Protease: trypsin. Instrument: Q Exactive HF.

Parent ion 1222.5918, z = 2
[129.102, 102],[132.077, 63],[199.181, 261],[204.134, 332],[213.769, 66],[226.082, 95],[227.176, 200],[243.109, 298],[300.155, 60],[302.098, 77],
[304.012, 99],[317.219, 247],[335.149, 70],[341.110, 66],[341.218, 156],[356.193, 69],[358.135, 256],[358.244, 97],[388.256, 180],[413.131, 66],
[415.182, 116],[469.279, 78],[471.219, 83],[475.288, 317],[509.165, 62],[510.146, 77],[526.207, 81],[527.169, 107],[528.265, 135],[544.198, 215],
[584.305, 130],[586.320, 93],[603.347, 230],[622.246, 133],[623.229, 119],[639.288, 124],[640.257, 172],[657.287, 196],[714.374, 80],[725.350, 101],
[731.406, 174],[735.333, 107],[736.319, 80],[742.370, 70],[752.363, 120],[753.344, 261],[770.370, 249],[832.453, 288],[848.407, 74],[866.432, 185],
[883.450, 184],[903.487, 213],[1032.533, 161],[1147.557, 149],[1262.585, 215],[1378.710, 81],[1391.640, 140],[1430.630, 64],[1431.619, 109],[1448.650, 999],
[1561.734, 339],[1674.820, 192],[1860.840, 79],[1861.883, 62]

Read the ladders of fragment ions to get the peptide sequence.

The precursor sits at m/z 1222.5918 with charge 2+, so the neutral mass is 2443.169 Da.

y ions: C-terminus first, starting mass water plus a proton (19.018):
y2 204.134: +185.116 = a gap that could be G + K
y3 317.219: +113.085 = L/I
y4 388.256: +71.037 = A
y5 475.288: +87.032 = S
y6 603.347: +128.059 = Q
y7 731.406: +128.059 = Q
y8 832.453: +101.047 = T
y9 903.487: +71.034 = A
y10 1032.533: +129.046 = E
y11 1147.557: +115.024 = D
y12 1262.585: +115.028 = D
y13 1391.640: +129.055 = E
y14 1448.650: +57.010 = G
y15 1561.734: +113.084 = L/I
y16 1674.820: +113.086 = L/I
Delta (MH+ - last y): 769.36 = a gap, not read here

In the b series, reading runs from the N-terminus and begins at a proton (1.007):
b2 227.176: +226.169 = maybe L/I + L/I
b3 341.218: +114.042 = N
b4 469.279: +128.061 = Q
b5 584.305: +115.026 = D
b? 770.370: +186.065 = a gap that could be W, or A + D, or E + G
b? 883.450: +113.080 = L/I

So far the sequence reads (226.169 Da)NQD(186.065 Da)LLGEDDEATQQSAL(185.116 Da), with masses in place of the unread parts. I and L are not distinguished.

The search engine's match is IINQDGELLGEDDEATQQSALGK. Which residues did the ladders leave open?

The gap of 226.169 is II, calculated 226.168.
The gap of 186.065 is GE, calculated 186.064.
The gap of 185.116 is GK, calculated 185.116.
Whole peptide: calculated 2443.171 Da, measured 2443.169.

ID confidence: 0.99
Annotation:
- 204.134: y2
- 317.219: y3
- 388.256: y4
- 475.288: y5
- 603.347: y6
- 731.406: y7
- 832.453: y8
- 903.487: y9
- 1032.533: y10
- 1147.557: y11
- 1262.585: y12
- 1391.640: y13
- 1448.650: y14
- 1561.734: y15
- 1674.820: y16
- 227.176: b2
- 341.218: b3
- 469.279: b4
- 584.305: b5
- 770.370: b7
- 883.450: b8
- 129.102: y1-H2O
- 586.320: y6-NH3
- 714.374: y7-NH3
- 1430.630: y14-H2O
- 1431.619: y14-NH3
- 752.363: b7-H2O
- 753.344: b7-NH3
- 866.432: b8-NH3
- 199.181: a2
- 742.370: a7
- 243.109: int NQ
- 300.155: int GEL
- 302.098: int DGE
- 356.193: int INQ
- 358.135: int NQD
- 415.182: int DGEL
- 471.219: int INQD